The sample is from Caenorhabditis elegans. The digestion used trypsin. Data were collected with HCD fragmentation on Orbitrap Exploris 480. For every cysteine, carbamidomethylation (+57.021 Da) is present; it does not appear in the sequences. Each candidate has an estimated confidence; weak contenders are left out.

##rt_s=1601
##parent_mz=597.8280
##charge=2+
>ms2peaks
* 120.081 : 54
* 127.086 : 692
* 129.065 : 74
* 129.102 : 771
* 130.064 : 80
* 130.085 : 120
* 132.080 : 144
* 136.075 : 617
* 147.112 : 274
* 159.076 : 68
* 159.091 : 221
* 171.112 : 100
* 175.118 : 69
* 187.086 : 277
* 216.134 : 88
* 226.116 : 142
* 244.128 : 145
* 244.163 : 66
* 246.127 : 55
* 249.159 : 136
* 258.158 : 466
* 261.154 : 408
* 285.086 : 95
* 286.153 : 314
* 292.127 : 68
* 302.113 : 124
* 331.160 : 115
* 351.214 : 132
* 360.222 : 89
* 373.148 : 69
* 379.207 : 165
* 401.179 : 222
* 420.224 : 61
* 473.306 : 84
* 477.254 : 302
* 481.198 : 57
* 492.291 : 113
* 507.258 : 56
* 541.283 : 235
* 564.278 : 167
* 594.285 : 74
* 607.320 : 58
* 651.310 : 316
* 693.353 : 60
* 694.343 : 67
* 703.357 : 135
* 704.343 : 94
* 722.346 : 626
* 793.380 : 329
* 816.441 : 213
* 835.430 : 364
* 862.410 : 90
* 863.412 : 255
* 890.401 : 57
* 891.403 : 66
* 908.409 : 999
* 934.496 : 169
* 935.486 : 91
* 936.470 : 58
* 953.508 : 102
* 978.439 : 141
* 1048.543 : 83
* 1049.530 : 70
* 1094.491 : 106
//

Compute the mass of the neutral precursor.
Result 1193.641 Da; calc: (m/z − 1.00728) × 2.

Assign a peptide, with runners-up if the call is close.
{"IGAHIDDIVNK": "99%"}

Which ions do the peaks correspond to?
147.11 is y1 | 261.15 is y2 | 360.22 is y3 | 473.31 is y4 | 703.36 is y6 | 816.44 is y7 | 953.51 is y8 | 477.25 is y8²⁺ | 541.28 is y10²⁺ | 171.11 is b2 | 379.21 is b4 | 492.29 is b5 | 607.32 is b6 | 722.35 is b7 | 835.43 is b8 | 934.50 is b9 | 1048.54 is b10 | 129.10 is y1-H2O | 130.09 is y1-NH3 | 244.13 is y2-NH3 | 286.15 is y5-NH3²⁺ | 935.49 is y8-H2O | 936.47 is y8-NH3 | 351.21 is a4 | 481.20 is int. HIDD